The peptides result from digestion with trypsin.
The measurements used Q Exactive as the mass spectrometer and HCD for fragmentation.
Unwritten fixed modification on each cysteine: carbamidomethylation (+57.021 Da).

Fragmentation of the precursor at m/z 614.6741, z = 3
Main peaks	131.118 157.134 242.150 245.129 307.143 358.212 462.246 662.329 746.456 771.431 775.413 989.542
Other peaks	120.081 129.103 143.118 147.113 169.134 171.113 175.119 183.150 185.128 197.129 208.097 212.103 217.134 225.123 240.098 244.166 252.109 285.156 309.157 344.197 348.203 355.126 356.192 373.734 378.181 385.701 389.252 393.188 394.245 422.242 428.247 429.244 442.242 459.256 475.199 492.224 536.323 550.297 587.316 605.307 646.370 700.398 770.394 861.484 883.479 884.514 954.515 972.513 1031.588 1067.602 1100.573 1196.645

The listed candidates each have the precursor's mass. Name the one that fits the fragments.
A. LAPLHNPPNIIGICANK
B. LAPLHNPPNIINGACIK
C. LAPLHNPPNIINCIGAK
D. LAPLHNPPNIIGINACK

D
The matched b and y ions number 11 for A, 9 for B, 9 for C and 13 for D.

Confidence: almost certain
Fragment assignments: 129.103 (y1-H2O), 147.113 (y1), 157.134 (a2), 185.128 (b2), 285.156 (GIN internal), 307.143 (y2), 309.157 (NPP internal), 348.203 (PLH internal), 356.192 (GINA internal), 378.181 (y3), 422.242 (PPNI internal), 462.246 (PLHN internal), 475.199 (y4-NH3), 492.224 (y4), 550.297 (y10^2+), 605.307 (y5), 646.370 (b6), 662.329 (y6), 775.413 (y7), 954.515 (b9), 1067.602 (b10), 1196.645 (y11)